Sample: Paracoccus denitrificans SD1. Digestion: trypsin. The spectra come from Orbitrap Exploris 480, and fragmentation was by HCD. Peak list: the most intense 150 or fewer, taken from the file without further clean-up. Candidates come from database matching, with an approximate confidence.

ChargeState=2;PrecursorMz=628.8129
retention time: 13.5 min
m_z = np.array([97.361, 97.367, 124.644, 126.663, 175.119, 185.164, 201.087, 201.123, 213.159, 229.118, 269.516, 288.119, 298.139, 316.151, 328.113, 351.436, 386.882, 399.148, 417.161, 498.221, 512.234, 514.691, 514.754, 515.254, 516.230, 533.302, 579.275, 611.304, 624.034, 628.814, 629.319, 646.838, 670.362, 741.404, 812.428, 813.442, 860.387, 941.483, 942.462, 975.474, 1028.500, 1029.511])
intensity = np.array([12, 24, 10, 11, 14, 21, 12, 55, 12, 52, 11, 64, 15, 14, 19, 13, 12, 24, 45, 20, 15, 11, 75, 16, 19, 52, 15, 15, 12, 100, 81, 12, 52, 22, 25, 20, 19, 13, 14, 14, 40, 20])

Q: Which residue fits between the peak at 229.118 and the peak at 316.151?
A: A gap of 87.033 fits serine (S), residue mass 87.032.

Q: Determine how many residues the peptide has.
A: It contains 12 residues.

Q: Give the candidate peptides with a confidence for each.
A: VESEAAHGTVTR
Posterior probability: 99%

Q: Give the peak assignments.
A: 628.814 is prec++; 629.319 is prec++ isotope; 514.754 is y10++; 288.119 is internal SEA; 201.123 is a2; 533.302 is y5; 229.118 is b2; 670.362 is y6; 417.161 is internal ESEA; 1028.500 is y10; 812.428 is y8; 741.404 is y7; 498.221 is b5-H2O; 1029.511 is y10 isotope; 516.230 is b5; 515.254 is y10++ isotope; 579.275 is y11++; 298.139 is b3-H2O; 175.119 is y1; 316.151 is b3; 941.483 is y9; 201.087 is internal EA

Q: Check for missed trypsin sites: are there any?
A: Zero.

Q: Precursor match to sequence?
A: The computed m/z is 628.8151; the error is therefore -3.5 ppm.

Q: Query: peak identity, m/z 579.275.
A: The ion observed at m/z 579.275 is y11++. It represents the last 11 residues (ESEAAHGTVTR), charge 2+.